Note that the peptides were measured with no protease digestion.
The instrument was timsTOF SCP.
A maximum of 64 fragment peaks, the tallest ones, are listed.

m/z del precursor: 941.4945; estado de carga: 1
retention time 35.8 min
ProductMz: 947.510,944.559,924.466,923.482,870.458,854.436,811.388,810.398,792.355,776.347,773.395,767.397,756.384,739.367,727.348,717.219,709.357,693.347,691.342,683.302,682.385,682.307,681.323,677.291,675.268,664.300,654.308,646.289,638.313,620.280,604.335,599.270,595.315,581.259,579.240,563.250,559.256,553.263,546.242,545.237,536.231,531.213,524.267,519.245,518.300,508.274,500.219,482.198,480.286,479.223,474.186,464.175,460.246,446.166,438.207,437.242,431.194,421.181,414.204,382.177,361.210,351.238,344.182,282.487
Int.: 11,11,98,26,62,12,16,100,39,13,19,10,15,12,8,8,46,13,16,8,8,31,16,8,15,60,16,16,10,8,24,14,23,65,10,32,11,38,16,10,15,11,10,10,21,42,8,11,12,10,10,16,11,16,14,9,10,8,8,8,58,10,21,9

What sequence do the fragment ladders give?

Precursor (1+) at m/z 941.4945: neutral mass 940.487 Da.

Reading the y ions from the C-terminus, with water plus a proton (19.018) as the start:
y(n) 563.250: +544.232 = a stretch that the mass alone does not identify
y(n) 773.395: +210.145 = tentatively L/I + P, order unknown
y(n) 870.458: +97.063 = P
End of the y ladder to MH+: 71.04 = A

Start at 1.007 (a proton) and follow the b series from the N-terminus:
b(n) 508.274: +507.267 = a stretch that the mass alone does not identify
b(n) 595.315: +87.041 = S
b(n) 709.357: +114.042 = N
b(n) 810.398: +101.041 = T
What remains between the final b ion and the whole peptide (MH+, less water)? 113.09 = L/I

Given the precursor mass, the b ion at 508.274 and the y ion at 563.250 break bonds that are 129.02 apart: E

Reading, N- to C-terminus: AP<210.145>ESNTL (unresolved stretches are given as masses). Read L as L or I.

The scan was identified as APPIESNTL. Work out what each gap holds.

PI weighs 210.137, for the gap of 210.145.
The peptide's calculated mass is 940.487 Da.

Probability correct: 0.99
Fragment matches: 810.398 (b8), 924.466 (precursor-17), 870.458 (y8), 361.210 (b4-18), 709.357 (b7), 508.274 (b5), 563.250 (y5), 923.482 (precursor-18), 595.315 (b6), 773.395 (y7), 691.342 (b7-18), 811.388 (b8 isotope), 546.242 (y5-17), 756.384 (y7-17), 480.286 (a5), 545.237 (y5-18), 638.313 (PPIESN internal), 524.267 (PPIES internal), 437.242 (PPIE internal)